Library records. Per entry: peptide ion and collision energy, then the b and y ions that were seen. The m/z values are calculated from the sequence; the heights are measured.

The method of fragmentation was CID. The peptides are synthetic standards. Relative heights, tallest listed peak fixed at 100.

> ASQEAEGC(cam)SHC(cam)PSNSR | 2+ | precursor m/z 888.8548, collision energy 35
262.1510	1	y2
376.1939	3	y3
416.1776	4	b4
463.2259	4	y4
487.2147	3	b5
560.2787	100	y5
581.2299	8	y10^2
616.2573	4	b6
645.7512	7	y11^2
673.2787	2	b7
681.2697	14	y12^2
720.3093	59	y6
745.7910	10	y13^2
801.7990	16	b15^2
809.8203	6	y14^2
833.3094	4	b8
853.3363	4	y15^2
857.3683	18	y7
920.3414	3	b9
944.4003	25	y8
1057.4004	25	b10
1104.4309	10	y9
1161.4524	51	y10
1217.4310	66	b11
1290.4950	15	y11
1361.5321	10	y12
1401.5157	3	b13
1490.5747	5	y13
1515.5587	5	b14
1602.5907	3	b15

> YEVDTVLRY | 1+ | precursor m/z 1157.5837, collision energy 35
392.1816	2	b3
507.2086	4	b4
550.3348	4	y4
608.2562	2	b5
651.3824	100	y5
707.3246	2	b6
766.4094	3	y6
820.4087	3	b7
865.4778	53	y7
976.5098	29	b8
994.5204	76	y8

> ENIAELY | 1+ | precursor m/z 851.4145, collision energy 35
295.1652	2	y2
357.1768	4	b3
424.2078	2	y3
428.2140	5	b4
495.2449	4	y4
557.2566	34	b5
608.3290	5	y5
670.3406	100	b6

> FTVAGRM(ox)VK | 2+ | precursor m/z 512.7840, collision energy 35
147.1128	3	y1
246.1812	3	y2
249.1234	30	b2
275.1625	2	y4^2
303.6732	1	y5^2
339.1918	15	y6^2
348.1918	9	b3
388.7260	100	y7^2
390.1971	7	b7^2
393.2166	4	y3
419.2289	8	b4
439.2498	52	y8^2
549.3177	7	y4
606.3392	51	y5
632.3515	8	b6
677.3763	78	y6
776.4447	53	y7
779.3868	7	b7
877.4924	5	y8
878.4553	35	b8

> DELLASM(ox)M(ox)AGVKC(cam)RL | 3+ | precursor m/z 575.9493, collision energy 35
245.0768	14	b2
358.1609	21	b3
366.7129	2	y6^2
471.2449	15	b4
475.7491	2	y8^2
542.2820	8	b5
549.2668	9	y9^2
592.7828	25	y10^2
628.3014	100	y11^2
629.3141	35	b6
684.8434	65	y12^2
732.4185	6	y6
741.3855	34	y13^2
797.8729	3	b14^2

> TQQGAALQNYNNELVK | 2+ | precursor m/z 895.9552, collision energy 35
358.1721	6	b3
359.2653	8	y3
415.1936	2	b4
486.2307	8	b5
488.3079	7	y4
557.2678	11	b6
602.3508	13	y5
617.8250	3	y10^2
653.3435	14	y11^2
670.3519	17	b7
716.3937	39	y6
717.3728	13	y13^2
781.4021	100	y14^2
798.4105	19	b8
845.4314	3	y15^2
879.4570	41	y7
912.4534	6	b9
993.5000	92	y8
1075.5167	12	b10
1121.5586	99	y9
1189.5596	6	b11
1234.6426	78	y10
1303.6025	5	b12
1305.6797	59	y11
1376.7168	12	y12
1432.6451	9	b13
1433.7383	42	y13
1545.7292	11	b14
1561.7969	10	y14
1644.7976	13	b15

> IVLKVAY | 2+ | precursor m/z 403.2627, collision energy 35
182.0812	6	y1
213.1598	34	b2
326.2438	2	b3
480.2816	4	y4
593.3657	100	y5
624.4443	10	b6
692.4341	5	y6

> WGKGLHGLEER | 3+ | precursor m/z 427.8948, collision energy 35
175.1190	8	y1
215.1159	3	b4^2
244.1080	4	b2
302.1585	1	y5^2
304.1616	40	y2
340.1874	71	b6^2
368.6981	4	b7^2
370.6879	21	y6^2
372.2030	5	b3
433.2041	9	y3
455.7407	58	y8^2
489.7614	17	b9^2
519.7881	16	y9^2
542.3085	4	b5
546.2882	13	y4
548.2989	100	y10^2
554.2827	40	b10^2
603.3097	59	y5
679.3674	1	b6
736.3889	1	b7
740.3686	3	y6
910.4741	2	y8

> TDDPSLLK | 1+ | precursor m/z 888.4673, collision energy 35
373.2809	2	y3
429.1616	2	b4
460.3130	2	y4
516.1936	2	b5
557.3657	100	y5
629.2777	12	b6
672.3926	23	y6
742.3618	21	b7

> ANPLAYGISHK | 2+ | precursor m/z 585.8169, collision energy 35
186.0873	2	b2
283.1401	2	b3
284.1717	1	y2
371.2037	4	y3
396.2242	2	b4
444.7505	1	y8^2
467.2613	4	b5
484.2878	8	y4
493.2769	100	y9^2
541.3093	9	y5
550.2984	3	y10^2
630.3246	2	b6
687.3461	1	b7
704.3726	14	y6
775.4097	14	y7
800.4301	3	b8
888.4938	2	y8
985.5466	15	y9
1024.5210	1	b10

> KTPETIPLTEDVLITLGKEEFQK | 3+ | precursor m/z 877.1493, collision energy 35
422.2398	3	y3
440.7606	5	b8^2
540.2902	2	y9^2
551.2824	4	y4
555.8057	5	b10^2
557.2930	1	b5
596.8323	2	y10^2
613.3192	1	b11^2
653.3743	7	y11^2
662.8534	2	b12^2
670.3770	5	b6
680.3250	4	y5
702.9085	4	y12^2
719.3954	2	b13^2
760.4219	2	y13^2
767.4298	2	b7
775.9374	1	b14^2
808.4199	6	y6
824.9432	1	y14^2
826.4613	2	b15^2
865.4414	24	y7
978.5255	5	y8
980.5355	62	y17^2
981.5615	18	b9
1037.0775	7	y18^2
1040.0828	4	b19^2
1079.5731	9	y9
1087.6013	18	y19^2
1104.6041	5	b20^2
1110.6041	2	b10
1152.1227	5	y20^2
1178.1383	2	b21^2
1192.6572	7	y10
1200.6490	100	y21^2
1225.6311	2	b11
1242.1676	10	b22^2
1251.1729	13	y22^2
1305.7413	3	y11
1324.6995	2	b12